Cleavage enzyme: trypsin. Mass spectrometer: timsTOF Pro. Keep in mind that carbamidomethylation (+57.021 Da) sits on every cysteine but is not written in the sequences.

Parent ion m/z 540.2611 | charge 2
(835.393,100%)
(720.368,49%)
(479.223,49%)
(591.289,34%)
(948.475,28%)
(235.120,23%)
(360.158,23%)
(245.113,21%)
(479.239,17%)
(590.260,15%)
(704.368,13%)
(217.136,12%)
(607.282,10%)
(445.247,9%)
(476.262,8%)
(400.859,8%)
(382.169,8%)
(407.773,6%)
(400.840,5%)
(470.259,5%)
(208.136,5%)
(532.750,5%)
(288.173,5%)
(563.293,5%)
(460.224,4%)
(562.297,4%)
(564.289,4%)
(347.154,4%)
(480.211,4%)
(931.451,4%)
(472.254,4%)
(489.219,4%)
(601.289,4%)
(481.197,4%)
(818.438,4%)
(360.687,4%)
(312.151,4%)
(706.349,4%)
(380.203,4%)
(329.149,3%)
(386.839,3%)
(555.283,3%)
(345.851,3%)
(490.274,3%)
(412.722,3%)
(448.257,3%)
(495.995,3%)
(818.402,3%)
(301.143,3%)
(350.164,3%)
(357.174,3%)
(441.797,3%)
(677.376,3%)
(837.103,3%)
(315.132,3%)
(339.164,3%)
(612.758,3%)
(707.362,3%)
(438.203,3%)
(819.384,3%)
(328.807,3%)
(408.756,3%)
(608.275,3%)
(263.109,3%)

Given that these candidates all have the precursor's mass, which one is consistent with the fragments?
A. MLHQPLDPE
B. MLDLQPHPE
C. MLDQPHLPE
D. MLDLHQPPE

Answer: B
Matched b and y ion counts: 3 for A, 9 for B, 6 for C and 7 for D.

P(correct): 0.99
Fragment ions:
217.136 → a2
235.120 → int PH
245.113 → y2
357.174 → int DLQ
360.158 → b3
360.687 → y6^2
382.169 → y3
470.259 → int LDLQ
476.262 → int LQPH
479.223 → y4
590.260 → y5-NH3
607.282 → y5
720.368 → y6
835.393 → y7
931.451 → y8-NH3
948.475 → y8